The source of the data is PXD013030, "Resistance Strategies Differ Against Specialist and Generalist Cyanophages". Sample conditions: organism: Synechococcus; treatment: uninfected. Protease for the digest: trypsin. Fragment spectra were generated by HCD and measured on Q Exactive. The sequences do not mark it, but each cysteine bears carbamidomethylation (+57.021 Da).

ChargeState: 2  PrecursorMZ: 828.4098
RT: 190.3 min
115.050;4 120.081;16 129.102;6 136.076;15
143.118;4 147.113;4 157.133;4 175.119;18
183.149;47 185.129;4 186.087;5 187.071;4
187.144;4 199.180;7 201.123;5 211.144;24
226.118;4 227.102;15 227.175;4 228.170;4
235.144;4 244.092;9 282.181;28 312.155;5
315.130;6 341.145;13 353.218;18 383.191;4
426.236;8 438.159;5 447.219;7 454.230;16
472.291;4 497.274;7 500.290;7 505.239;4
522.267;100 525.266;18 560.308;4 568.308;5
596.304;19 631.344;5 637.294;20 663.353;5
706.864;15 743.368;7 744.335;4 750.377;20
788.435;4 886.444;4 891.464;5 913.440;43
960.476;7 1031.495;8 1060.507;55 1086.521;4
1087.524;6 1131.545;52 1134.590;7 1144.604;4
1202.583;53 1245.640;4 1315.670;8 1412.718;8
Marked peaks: {"175.12": "y1", "522.27": "y4", "637.29": "y5", "750.38": "y6", "913.44": "y7", "1060.51": "y8", "1131.55": "y9", "1202.58": "y10", "1315.67": "y11", "1412.72": "y12", "706.86": "y12^2", "115.05": "b2", "244.09": "b3", "341.15": "b4", "454.23": "b5", "525.27": "b6", "596.30": "b7", "743.37": "b8", "505.24": "y4-NH3", "426.24": "a5", "497.27": "a6", "568.31": "a7", "157.13": "int IA-CO", "183.15": "int PI-CO", "185.13": "int IA", "187.07": "int GE", "211.14": "int PI", "227.10": "int EP", "282.18": "int PIA", "353.22": "int PIAA", "663.35": "int PIAAFY", "120.08": "immonium F", "136.08": "immonium Y"}
Assignment: GGEPIAAFYLDPYSR
Match probability: 0.99
Monoisotopic mass: 1654.7991 Da
Error: +3.6 ppm
Explained intensity: 81%
Bonds covered: 11 of 14
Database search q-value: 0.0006
Observed mass: 1654.805 Da
Order taken from the database: P12-S14